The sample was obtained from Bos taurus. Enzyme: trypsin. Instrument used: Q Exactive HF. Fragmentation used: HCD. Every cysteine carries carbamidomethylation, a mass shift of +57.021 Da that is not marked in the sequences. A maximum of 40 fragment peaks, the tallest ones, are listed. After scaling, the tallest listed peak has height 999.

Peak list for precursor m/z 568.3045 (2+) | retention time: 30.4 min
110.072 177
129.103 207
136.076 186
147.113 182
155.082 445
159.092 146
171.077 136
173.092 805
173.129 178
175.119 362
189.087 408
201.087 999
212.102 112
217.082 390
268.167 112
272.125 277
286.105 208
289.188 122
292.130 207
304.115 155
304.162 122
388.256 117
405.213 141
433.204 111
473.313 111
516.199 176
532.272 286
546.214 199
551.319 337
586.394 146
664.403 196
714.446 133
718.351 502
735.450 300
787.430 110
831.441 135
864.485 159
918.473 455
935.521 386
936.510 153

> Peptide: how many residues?
Peptide length = 10 residues.

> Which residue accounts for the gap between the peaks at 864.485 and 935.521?
For a gap of 71.036, the match is alanine (A), with residue mass 71.037.

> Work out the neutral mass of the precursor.
In daltons, 1134.594, from (m/z − 1.00728) × 2.

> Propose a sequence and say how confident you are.
AEAEALYQIK [confident, 99%]

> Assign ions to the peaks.
201.087: b(2), 173.092: a(2), 935.521: y(8), 551.319: y(4), 272.125: b(3), 129.103: y(1)-H2O, 664.403: y(5), 136.076: imm Y, 147.113: y(1), 864.485: y(7), 405.213: int(LYQ), 388.256: y(3)
Apparently also in the isolation window: SESLWVEER (2+), giving 175.119: y(1), 217.082: b(2), 304.115: b(3), 304.162: y(2), 433.204: y(3), 532.272: y(4), 718.351: y(5), 831.441: y(6), 918.473: y(7)